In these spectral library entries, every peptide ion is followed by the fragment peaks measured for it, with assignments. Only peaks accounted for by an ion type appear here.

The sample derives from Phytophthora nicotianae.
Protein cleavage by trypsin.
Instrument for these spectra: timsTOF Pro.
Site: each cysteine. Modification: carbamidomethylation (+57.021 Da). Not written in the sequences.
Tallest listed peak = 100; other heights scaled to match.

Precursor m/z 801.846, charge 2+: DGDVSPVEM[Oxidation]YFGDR
m/z 288.083 (I=5) b3
m/z 347.166 (I=1) y3
m/z 387.151 (I=9) b4
m/z 446.192 (I=2) a5
m/z 474.184 (I=15) b5
m/z 494.240 (I=2) y4
m/z 657.307 (I=2) y5
m/z 715.818 (I=2) y12 2+
m/z 792.847 (I=9) precursor-H2O 2+
m/z 804.329 (I=15) y6
m/z 933.384 (I=12) y7
m/z 1032.449 (I=5) y8
m/z 1065.509 (I=5) y9-CH4SO
m/z 1129.505 (I=100) y9
m/z 1216.541 (I=71) y10
m/z 1256.516 (I=2) b11
m/z 1297.591 (I=2) y11-H2O
Confidence: 0.99

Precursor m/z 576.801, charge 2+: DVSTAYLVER
m/z 302.133 (I=2) b3
m/z 385.176 (I=4) b4-H2O
m/z 403.232 (I=7) y3
m/z 461.241 (I=2) y8-NH3 2+
m/z 516.314 (I=9) y4
m/z 637.283 (I=2) b6
m/z 679.380 (I=65) y5
m/z 750.419 (I=43) y6
m/z 831.420 (I=2) b8-H2O
m/z 851.468 (I=43) y7
m/z 938.499 (I=100) y8
Confidence: 0.99

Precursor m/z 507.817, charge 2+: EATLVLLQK
m/z 201.090 (I=2) b2
m/z 257.162 (I=4) y2-H2O
m/z 258.148 (I=13) y2-NH3
m/z 275.174 (I=6) y2
m/z 388.256 (I=29) y3
m/z 397.207 (I=17) b4-H2O
m/z 427.293 (I=1) int. TLVL
m/z 484.316 (I=3) y4-NH3
m/z 496.279 (I=20) b5-H2O
m/z 501.340 (I=75) y4
m/z 514.285 (I=7) b5
m/z 583.375 (I=6) y5-NH3
m/z 600.410 (I=100) y5
m/z 609.365 (I=3) b6-H2O
m/z 696.462 (I=2) y6-NH3
m/z 713.492 (I=68) y6
m/z 797.515 (I=3) y7-NH3
m/z 814.542 (I=69) y7
m/z 885.584 (I=16) y8
Confidence: 0.99

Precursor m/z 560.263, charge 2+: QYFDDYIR
m/z 274.118 (I=2) b2-H2O
m/z 288.205 (I=4) y2
m/z 378.133 (I=6) int. FDD
m/z 392.186 (I=1) int. DYI
m/z 414.698 (I=3) y6 2+
m/z 439.192 (I=3) b3
m/z 451.271 (I=17) y3
m/z 536.212 (I=13) b4-H2O
m/z 566.295 (I=43) y4
m/z 651.247 (I=6) b5-H2O
m/z 652.237 (I=11) b5-NH3
m/z 663.310 (I=6) y5-H2O
m/z 681.323 (I=91) y5
m/z 810.383 (I=6) y6-H2O
m/z 814.306 (I=7) b6-H2O
m/z 828.392 (I=100) y6
m/z 927.392 (I=2) b7-H2O
m/z 991.448 (I=21) y7
Confidence: 0.99